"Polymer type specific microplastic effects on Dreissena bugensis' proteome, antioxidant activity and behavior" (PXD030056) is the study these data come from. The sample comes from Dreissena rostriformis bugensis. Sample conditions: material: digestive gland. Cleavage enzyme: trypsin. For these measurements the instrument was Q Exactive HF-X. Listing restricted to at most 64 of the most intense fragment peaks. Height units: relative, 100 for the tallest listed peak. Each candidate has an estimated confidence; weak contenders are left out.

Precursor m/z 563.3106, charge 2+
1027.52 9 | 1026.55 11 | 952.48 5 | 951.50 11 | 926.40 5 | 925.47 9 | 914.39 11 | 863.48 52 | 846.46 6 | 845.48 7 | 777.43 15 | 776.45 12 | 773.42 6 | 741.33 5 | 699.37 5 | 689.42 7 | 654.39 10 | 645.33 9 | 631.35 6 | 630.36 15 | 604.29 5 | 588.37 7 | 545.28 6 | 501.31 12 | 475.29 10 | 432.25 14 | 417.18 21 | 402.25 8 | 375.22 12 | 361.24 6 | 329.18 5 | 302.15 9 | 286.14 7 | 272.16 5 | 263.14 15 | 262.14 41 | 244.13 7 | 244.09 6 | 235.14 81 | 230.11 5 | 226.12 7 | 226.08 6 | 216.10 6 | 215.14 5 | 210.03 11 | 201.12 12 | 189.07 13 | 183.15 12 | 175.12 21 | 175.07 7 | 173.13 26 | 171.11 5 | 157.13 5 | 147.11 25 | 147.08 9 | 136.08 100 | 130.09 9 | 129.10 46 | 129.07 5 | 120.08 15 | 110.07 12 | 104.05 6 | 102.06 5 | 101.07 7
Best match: VYSSTLNTLK - near certain, 99%
Modified residues: none | Formula: C50H84N12O17 | Monoisotopic mass: 1124.6077 Da | Precursor error: -1.0 ppm | Intensity explained: 51% | Bond coverage: 8 of 9 | Protein match: ADF-H domain-containing protein (DPMN_093834, A0A9D4R1D6) | Position in protein: 95-104 | Neutral mass: 1124.607 Da | Cleavage: one end was not made by the enzyme | Order not shown by the fragments: T8-L9
Annotation: 136.08: imm(Y), 235.14: a2, 863.48: y8, 129.10: y1-H2O, 147.11: y1, 263.14: b2, 432.25: y8²⁺, 776.45: y7, 1026.55: y9, 475.29: y4, 147.08: internal SS-CO, 130.09: y1-NH3, 588.37: y5, 175.07: internal SS, 845.48: y8-H2O, 689.42: y6, 216.10: internal NT, 846.46: y8-NH3, 361.24: y3, 215.14: internal TL, 329.18: internal TLN